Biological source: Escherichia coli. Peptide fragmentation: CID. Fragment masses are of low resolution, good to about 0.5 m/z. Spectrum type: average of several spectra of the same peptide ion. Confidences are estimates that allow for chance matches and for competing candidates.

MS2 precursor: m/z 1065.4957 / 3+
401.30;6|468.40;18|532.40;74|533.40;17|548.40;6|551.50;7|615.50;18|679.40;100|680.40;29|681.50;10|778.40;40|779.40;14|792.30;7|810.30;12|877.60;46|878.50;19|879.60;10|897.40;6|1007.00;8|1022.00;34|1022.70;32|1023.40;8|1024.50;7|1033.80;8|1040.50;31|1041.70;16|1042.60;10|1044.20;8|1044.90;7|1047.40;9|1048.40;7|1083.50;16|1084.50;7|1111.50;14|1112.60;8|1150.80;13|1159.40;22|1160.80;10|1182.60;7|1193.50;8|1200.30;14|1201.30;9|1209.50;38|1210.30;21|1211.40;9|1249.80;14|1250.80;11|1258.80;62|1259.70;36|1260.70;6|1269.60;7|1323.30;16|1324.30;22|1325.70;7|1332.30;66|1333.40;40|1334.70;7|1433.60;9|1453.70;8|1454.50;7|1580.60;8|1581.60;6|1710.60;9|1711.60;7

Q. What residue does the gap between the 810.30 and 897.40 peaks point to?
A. The spacing of 87.10 matches serine (S), whose residue mass is 87.03.

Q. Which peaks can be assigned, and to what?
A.
y4 532.40
y5 +M(+15.99) 679.40
y6 +V 778.40
y7 +V 877.60
y8 +Y 1040.50
y9 +A 1111.50
y10 +A 1182.60
y11 +S 1269.60
b7 810.30
b8 +S 897.40
b10 +SV 1083.50
b13 +QIE 1453.70
b16 +DAA 1710.60
b19++ +SQS 1007.00
b22++ +AAY 1159.40
b23++ +V 1209.50
b24++ +V 1258.80
b25++ +M(+15.99) 1332.30
y8-H2O 1022.70
y8-NH3 1023.40
y25-H2O++ 1334.70
b7-H2O 792.30
b22-H2O++ 1150.80
b23-H2O++ 1200.30
b24-H2O++ 1249.80
b25-H2O++ 1323.30
b11-H2O or y22++ 1193.50
y4 13C 533.40
y5 13C 680.40
y6 13C 779.40
y7 13C 878.50
y8-NH3 13C 1024.50
y8 13C 1041.70
b10 13C 1084.50
y9 13C 1112.60
b13 13C 1454.50
b16 13C 1711.60

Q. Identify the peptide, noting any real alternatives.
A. M(+15.99)M(+15.99)LTDSVSSVQIEDAASQSAAYVVM(+15.99)PM(+15.99)RL - 0.99

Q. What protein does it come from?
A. Beta sliding clamp (dnaN, P0A988), residues 338 to 366.